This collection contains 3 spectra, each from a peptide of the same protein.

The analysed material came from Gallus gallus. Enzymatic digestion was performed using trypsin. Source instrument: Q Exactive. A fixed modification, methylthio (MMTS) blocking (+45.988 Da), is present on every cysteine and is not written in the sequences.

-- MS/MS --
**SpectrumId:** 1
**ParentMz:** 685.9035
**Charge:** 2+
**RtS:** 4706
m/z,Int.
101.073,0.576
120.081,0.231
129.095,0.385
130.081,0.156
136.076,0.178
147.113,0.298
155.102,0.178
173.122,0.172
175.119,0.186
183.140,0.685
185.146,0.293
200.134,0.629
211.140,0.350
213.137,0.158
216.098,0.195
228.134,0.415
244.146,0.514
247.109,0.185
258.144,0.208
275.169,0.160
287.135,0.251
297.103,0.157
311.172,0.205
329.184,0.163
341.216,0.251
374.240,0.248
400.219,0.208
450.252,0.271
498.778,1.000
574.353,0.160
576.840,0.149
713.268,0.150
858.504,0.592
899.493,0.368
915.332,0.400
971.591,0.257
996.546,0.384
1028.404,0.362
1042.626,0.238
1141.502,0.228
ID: LSQALGNLTVVQK - very high
Matched peaks: 147.113 y1; 275.169 y2; 374.240 y3; 574.353 y5; 858.504 y8; 971.591 y9; 1042.626 y10; 329.184 b3; 400.219 b4; 258.144 y2-NH3; 576.840 y11-H2O 2+; 311.172 b3-H2O; 287.135 SQA internal

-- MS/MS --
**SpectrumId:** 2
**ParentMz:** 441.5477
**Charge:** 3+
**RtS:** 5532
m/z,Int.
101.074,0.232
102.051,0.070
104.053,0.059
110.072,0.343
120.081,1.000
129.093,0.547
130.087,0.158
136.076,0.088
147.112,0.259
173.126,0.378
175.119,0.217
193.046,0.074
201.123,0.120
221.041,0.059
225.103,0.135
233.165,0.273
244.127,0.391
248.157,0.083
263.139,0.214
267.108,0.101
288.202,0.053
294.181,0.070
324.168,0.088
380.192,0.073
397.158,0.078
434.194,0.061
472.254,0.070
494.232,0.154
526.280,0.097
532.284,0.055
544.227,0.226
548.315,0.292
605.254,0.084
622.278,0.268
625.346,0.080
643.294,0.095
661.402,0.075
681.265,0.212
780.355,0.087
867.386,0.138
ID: VGADLSHVFCTK - very high
Matched peaks: 147.112 y1; 248.157 y2; 397.158 y3; 544.227 y4; 643.294 y5; 780.355 y6; 867.386 y7; 434.194 y7 2+; 130.087 y1-NH3; 324.168 SHV internal; 110.072 imm. H; 120.081 imm. F

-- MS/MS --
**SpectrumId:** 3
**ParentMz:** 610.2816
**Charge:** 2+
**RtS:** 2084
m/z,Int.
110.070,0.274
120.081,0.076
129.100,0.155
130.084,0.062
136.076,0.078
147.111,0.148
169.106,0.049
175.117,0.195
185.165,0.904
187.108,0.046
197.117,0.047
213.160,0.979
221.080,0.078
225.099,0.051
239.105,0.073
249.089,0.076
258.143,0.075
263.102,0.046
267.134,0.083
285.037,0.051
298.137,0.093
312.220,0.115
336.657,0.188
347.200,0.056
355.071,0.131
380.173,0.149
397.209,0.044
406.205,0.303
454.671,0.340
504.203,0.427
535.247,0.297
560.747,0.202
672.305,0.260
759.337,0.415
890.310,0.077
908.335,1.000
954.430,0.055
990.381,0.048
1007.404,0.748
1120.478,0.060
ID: VLVCSHEGSSR - very high
Matched peaks: 175.117 y1; 406.205 y4; 535.247 y5; 672.305 y6; 336.657 y6 2+; 759.337 y7; 380.173 y7 2+; 908.335 y8; 454.671 y8 2+; 1007.404 y9; 504.203 y9 2+; 1120.478 y10; 560.747 y10 2+; 213.160 b2; 990.381 y9-NH3; 185.165 a2; 225.099 SH internal; 110.070 imm. H

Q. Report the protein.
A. ATP-dependent (S)-NAD(P)H-hydrate dehydratase (NAXD, A0A8V0YHG3).

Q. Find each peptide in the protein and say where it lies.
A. VGADLSHVFCTK (444-455), LSQALGNLTVVQK (579-591), VLVCSHEGSSR (603-613).

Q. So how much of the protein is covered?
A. The covered part amounts to 36 of 692 residues (5%).